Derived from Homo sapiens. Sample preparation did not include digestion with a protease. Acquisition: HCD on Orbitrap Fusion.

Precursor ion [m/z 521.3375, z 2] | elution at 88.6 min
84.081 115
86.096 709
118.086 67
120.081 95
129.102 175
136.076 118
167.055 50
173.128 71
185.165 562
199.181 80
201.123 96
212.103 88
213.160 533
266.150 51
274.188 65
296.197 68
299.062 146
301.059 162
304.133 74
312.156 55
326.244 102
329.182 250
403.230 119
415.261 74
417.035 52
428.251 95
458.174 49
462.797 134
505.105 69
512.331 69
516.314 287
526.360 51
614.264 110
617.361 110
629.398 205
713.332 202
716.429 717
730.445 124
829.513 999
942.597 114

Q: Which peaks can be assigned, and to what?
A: y1 (118.086); y2 (274.188); y3 (403.230); y4 (516.314); y6 (716.429); y7 (829.513); y7^2 (415.261); y8 (942.597); b2 (213.160); b3 (326.244); b5 (526.360); b8^2 (462.797); a2 (185.165); precursor-18^2 (512.331); TV-28 internal (173.128); TV internal (201.123); imm(L/I) (86.096)

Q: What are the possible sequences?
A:
* VLLTVLERV [0.99]

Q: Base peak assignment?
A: m/z 829.513: y7, the last 7 residues (LTVLERV), charge 1+.

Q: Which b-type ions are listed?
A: b2, b3, b5 and b8.

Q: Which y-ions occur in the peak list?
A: y1, y2, y3, y4, y6, y7 and y8.

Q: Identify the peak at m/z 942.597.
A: Ion: y8. m/z: 942.597. Corresponds to the last 8 residues (LLTVLERV), charge 1+.